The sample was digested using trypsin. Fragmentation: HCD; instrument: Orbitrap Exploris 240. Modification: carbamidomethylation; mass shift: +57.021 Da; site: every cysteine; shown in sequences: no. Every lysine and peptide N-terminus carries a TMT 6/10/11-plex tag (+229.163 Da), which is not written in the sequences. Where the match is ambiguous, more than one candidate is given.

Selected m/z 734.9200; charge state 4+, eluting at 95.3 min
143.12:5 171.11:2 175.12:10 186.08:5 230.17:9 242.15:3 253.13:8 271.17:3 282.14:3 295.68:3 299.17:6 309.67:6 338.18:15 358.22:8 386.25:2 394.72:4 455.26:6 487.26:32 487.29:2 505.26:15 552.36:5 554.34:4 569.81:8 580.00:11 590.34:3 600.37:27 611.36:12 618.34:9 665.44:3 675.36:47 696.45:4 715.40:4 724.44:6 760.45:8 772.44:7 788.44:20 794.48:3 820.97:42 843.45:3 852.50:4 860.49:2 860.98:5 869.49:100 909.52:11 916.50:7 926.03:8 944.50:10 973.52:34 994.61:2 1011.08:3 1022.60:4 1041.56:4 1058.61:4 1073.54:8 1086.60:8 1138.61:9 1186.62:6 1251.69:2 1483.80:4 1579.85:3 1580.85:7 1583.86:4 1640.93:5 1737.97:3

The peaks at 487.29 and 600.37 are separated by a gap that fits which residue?
The match is leucine or isoleucine (L/I): gap 113.08, residue mass 113.08.

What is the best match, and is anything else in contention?
QM(+15.99)LGLQGLLPPKIETQDIQALR (high, 99%)

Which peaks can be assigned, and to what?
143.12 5 int. LG-CO
171.11 2 int. LG
175.12 10 y1
186.08 5 int. QG
230.17 9 whole tag
242.15 3 int. LQ
253.13 8 ?
271.17 3 y2-NH3
282.14 3 ?
295.68 3 ?
299.17 6 int. GLQ
309.67 6 ?
338.18 15 ?
358.22 8 b1
386.25 2 ?
394.72 4 ?
455.26 6 ?
487.26 32 ?
487.29 2 y4
505.26 15 b2
552.36 5 int. PPK
554.34 4 b3-CH4SO
569.81 8 ?
580.00 11 y13³⁺
590.34 3 a3
600.37 27 y5
611.36 12 b4-CH4SO
618.34 9 b3
665.44 3 int. LPPK
675.36 47 b4
696.45 4 ?
715.40 4 y6
724.44 6 b5-CH4SO
760.45 8 a5
772.44 7 y11²⁺
788.44 20 b5
794.48 3 int. PPKIE
820.97 42 y12²⁺
843.45 3 y7
852.50 4 b6-CH4SO
860.49 2 y21³⁺
860.98 5 y13-NH3²⁺
869.49 100 y13²⁺
909.52 11 b7-CH4SO
916.50 7 b6
926.03 8 y14²⁺
944.50 10 y8
973.52 34 b7
994.61 2 ?
1011.08 3 y16²⁺
1022.60 4 b8-CH4SO
1041.56 4 ?
1058.61 4 a8
1073.54 8 y9
1086.60 8 b8
1138.61 9 ?
1186.62 6 y10
1251.69 2 ?
1483.80 4 ?
1579.85 3 ?
1580.85 7 ?
1583.86 4 ?
1640.93 5 y12
1737.97 3 y13

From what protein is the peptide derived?
NAD-dependent malic enzyme, mitochondrial (Me2, Q99KE1), residues 46 to 67.